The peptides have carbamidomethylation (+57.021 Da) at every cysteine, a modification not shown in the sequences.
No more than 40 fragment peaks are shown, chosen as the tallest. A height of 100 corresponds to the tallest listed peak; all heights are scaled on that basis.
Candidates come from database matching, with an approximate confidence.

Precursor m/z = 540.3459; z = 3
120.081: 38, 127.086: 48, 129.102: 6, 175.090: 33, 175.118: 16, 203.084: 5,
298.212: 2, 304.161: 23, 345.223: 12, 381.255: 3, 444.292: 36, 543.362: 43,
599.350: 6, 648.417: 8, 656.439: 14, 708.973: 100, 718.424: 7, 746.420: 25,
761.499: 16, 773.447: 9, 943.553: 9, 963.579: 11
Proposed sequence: AMPLRAPLLIVVVAR [90%]
Modifications: none; Chemical formula: C75H135N21O16S; Mass error: +2.6 ppm; Matched intensity: 60%; Bond coverage: 6 of 14; Protein match: Putative NAD(P)H nitroreductase (PP_4506, Q88EF9); Position in protein: 82-96; Species: Pseudomonas putida; Precursor neutral mass: 1618.016 Da
Ion assignments: {"a2": 175.090, "y1": 175.118, "b2": 203.084, "internal VVV": 298.212, "y3": 345.223, "y4": 444.292, "y5": 543.362, "internal PLRAPL": 648.417, "y6": 656.439, "y13++": 708.973, "b9": 963.579}

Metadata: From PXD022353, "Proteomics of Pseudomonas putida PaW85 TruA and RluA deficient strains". The material is from Pseudomonas putida KT2440. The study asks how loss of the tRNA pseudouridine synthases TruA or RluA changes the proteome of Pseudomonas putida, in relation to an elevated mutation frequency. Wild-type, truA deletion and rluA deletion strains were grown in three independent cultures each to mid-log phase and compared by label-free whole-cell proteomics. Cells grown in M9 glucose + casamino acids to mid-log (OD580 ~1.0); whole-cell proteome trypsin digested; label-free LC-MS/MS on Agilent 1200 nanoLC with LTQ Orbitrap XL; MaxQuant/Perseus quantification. Recorded for this sample: strain: PaW85 (KT2440 isogenic); material: whole cells; genotype: wild type; medium: M9 glucose + casamino acids; time: mid-log phase. Proteolytic enzyme: trypsin. Which instrument? LTQ Orbitrap XL.